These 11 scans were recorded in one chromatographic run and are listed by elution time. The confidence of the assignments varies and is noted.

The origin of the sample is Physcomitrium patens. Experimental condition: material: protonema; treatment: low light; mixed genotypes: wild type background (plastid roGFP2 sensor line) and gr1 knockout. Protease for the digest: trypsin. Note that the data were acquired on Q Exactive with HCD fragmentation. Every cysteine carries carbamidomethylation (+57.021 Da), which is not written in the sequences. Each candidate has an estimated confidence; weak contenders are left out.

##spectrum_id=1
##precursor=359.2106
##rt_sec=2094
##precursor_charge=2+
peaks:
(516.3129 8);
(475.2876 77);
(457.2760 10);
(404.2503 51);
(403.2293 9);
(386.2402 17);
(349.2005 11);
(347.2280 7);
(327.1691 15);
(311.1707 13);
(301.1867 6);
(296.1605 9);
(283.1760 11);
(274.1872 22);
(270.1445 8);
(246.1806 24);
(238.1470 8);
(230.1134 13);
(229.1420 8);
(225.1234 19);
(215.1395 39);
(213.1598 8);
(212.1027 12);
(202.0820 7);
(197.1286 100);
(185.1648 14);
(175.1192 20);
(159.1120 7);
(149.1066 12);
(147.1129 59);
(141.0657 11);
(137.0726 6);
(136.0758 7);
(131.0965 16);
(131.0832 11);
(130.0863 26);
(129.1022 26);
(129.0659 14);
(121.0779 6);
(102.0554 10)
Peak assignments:
- y1, 147.1129
- y2, 246.1806
- y3, 347.2280
- y4, 404.2503
- y5, 475.2876
- y5^2+, 238.1470
- y1-H2O, 129.1022
- y1-NH3, 130.0863
- y4-H2O, 386.2402
- y5-H2O, 457.2760
- y5-H2O^2+, 229.1420
- b2-H2O, 225.1234
- b3-H2O, 296.1605
- a1, 102.0554
- a2, 215.1395
- internal AG, 129.0659
- internal AGT-H2O, 212.1027
- internal AGT, 230.1134
Interpretation: ELAGTVK - probable, 95%

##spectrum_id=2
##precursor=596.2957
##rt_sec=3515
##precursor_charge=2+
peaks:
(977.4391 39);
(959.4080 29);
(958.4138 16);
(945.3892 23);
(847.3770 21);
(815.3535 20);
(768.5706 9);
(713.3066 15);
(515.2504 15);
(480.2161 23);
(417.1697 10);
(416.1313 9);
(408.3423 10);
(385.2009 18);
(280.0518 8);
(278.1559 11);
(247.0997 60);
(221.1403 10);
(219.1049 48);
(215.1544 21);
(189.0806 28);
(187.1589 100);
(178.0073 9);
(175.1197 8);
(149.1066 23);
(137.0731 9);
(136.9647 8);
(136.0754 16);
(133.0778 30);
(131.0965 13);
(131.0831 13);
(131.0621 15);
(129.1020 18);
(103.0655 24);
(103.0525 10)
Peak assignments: none made
Interpretation: no reliable match

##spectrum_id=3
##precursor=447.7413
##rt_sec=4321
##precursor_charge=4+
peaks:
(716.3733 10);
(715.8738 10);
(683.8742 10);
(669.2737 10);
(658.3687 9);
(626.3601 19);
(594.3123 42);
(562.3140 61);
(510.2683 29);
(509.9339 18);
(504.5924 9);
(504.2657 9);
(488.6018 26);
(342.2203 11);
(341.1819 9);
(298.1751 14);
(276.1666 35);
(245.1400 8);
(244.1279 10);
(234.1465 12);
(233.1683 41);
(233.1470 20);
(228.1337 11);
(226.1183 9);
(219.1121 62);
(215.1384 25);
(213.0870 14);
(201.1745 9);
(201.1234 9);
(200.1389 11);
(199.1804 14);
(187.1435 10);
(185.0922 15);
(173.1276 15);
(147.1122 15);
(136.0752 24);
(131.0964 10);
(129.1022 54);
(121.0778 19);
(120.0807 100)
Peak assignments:
- y2, 276.1666
- y10^2+, 594.3123
- y12^2+, 715.8738
- y13^3+, 509.9339
- y10-CH4SO^2+, 562.3140
- y12-CH4SO^2+, 683.8742
- b6-NH3^2+, 341.1819
- immonium F, 120.0807
- y13^3+ iso1, 510.2683
- y12^2+ iso1, 716.3733
Interpretation: IFPDKPITM(ox)RPAETR - possible, 60%

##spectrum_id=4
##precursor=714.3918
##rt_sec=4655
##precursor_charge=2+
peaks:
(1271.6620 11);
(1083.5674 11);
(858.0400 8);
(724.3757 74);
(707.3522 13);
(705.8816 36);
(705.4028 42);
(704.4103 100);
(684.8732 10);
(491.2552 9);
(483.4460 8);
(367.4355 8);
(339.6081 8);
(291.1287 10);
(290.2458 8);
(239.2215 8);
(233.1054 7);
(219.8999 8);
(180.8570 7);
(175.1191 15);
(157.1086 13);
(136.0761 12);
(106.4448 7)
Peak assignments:
- y1, 175.1191
- y6, 704.4103
- b7, 724.3757
- b10, 1083.5674
- y1-H2O, 157.1086
- b7-NH3, 707.3522
- prec-NH3^2+, 705.8816
- immonium Y, 136.0761
Interpretation: RPAANVDPYVVAR - probable, 90%

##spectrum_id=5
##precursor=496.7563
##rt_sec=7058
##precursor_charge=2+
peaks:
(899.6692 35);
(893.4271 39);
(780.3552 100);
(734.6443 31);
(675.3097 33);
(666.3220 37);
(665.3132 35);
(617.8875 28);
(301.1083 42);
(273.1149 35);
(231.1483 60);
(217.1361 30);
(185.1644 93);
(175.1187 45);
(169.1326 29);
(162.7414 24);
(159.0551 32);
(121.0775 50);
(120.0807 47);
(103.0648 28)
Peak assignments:
- y1, 175.1187
- y5, 665.3132
- y6, 780.3552
- y7, 893.4271
- a2, 185.1644
- immonium F, 120.0807
Interpretation: VLDVDEFR - probable, 85%

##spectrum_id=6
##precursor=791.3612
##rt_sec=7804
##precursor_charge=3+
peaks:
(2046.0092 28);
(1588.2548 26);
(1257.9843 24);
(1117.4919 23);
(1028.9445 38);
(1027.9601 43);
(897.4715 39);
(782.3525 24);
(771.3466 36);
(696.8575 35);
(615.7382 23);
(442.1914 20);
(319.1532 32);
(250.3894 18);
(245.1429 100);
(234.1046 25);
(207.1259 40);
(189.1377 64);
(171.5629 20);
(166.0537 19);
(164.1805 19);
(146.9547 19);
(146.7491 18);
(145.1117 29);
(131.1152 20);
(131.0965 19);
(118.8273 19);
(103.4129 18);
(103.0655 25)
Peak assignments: none made
Interpretation: no peptide assigned

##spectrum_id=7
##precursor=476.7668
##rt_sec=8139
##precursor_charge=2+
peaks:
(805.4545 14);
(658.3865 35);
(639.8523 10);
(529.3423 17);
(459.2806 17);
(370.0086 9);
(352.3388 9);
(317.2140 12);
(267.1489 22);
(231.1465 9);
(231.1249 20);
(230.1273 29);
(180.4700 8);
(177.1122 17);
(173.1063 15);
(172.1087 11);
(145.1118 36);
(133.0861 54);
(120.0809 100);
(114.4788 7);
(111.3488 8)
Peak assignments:
- y5, 529.3423
- y6, 658.3865
- y7, 805.4545
- a2, 267.1489
- immonium F, 120.0809
Interpretation: FFEAIGIR - probable, 85%

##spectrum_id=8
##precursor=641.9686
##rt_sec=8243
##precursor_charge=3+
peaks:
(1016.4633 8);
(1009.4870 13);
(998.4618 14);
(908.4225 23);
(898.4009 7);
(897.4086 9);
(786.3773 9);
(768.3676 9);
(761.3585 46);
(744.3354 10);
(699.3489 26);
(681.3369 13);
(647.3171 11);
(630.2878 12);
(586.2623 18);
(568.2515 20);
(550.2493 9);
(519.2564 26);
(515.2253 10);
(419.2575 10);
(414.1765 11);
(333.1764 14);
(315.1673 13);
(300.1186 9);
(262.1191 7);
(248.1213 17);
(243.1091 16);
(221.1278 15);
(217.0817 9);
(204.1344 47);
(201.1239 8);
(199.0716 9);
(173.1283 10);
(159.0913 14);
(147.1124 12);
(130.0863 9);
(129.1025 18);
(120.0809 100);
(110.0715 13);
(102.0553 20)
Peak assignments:
- y1, 147.1124
- y2, 204.1344
- y3, 333.1764
- y4, 519.2564
- y5, 647.3171
- y6, 761.3585
- y7, 908.4225
- y8, 1009.4870
- b3, 414.1765
- b4, 515.2253
- b5, 586.2623
- b6, 699.3489
- b7, 786.3773
- b9, 1016.4633
- y1-H2O, 129.1025
- y1-NH3, 130.0863
- y3-H2O, 315.1673
- y5-NH3, 630.2878
- y6-NH3, 744.3354
- b5-H2O, 568.2515
- b6-H2O, 681.3369
- b7-H2O, 768.3676
- b8-H2O, 897.4086
- b9-H2O, 998.4618
- a1, 102.0553
- internal IS-CO, 173.1283
- internal SE-H2O, 199.0716
- internal IS, 201.1239
- internal SE, 217.0817
- internal NQ, 243.1091
- internal FN, 262.1191
- immonium H, 110.0715
- immonium F, 120.0809
- immonium W, 159.0913
Interpretation: EFHTAISETFNQWEGK - confident, 99%

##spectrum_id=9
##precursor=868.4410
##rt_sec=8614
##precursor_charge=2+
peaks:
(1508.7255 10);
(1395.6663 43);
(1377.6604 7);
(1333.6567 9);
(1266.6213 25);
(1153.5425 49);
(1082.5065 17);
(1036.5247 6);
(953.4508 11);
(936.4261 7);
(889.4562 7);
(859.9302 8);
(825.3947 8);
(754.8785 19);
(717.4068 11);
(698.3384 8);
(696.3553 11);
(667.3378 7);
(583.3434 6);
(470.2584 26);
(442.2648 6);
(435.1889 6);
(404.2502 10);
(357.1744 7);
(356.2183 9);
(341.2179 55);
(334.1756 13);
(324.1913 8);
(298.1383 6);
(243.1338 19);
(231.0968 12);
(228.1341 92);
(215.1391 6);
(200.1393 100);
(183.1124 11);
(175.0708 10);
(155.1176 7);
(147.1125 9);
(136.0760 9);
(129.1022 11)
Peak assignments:
- y1, 147.1125
- y3, 404.2502
- y5, 696.3553
- y6, 825.3947
- y7, 953.4508
- y8, 1082.5065
- y9, 1153.5425
- y10, 1266.6213
- y11, 1395.6663
- y11^2+, 698.3384
- y12, 1508.7255
- y12^2+, 754.8785
- b2, 228.1341
- b3, 341.2179
- b4, 470.2584
- b5, 583.3434
- y1-H2O, 129.1022
- y7-NH3, 936.4261
- y11-H2O, 1377.6604
- b3-NH3, 324.1913
- a2, 200.1393
- a4, 442.2648
- prec-NH3^2+, 859.9302
- internal IE-CO, 215.1391
- internal IE, 243.1338
- internal LIE, 356.2183
- immonium Y, 136.0760
Interpretation: NLIEIAEQEYEKEK - confident, 99%

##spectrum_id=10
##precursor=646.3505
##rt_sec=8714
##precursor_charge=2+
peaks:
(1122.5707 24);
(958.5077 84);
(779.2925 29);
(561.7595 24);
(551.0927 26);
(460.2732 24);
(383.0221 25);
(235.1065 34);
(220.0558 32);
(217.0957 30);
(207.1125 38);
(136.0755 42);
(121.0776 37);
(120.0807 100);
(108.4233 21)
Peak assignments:
- y4, 460.2732
- y10, 958.5077
- b2, 235.1065
- b2-H2O, 217.0957
- a2, 207.1125
- immonium F, 120.0807
Interpretation: FSVGGLGDVAEIK - likely, 80%

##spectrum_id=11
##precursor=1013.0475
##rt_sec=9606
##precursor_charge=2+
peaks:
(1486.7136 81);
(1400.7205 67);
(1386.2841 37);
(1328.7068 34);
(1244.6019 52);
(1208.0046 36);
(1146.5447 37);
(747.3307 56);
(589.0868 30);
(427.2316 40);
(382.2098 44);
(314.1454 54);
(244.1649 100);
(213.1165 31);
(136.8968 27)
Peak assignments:
- y2, 244.1649
- y14, 1400.7205
- b4, 314.1454
- b5, 427.2316
Interpretation: AANGIVVGDSLDAGDVITIPK - possible, 60%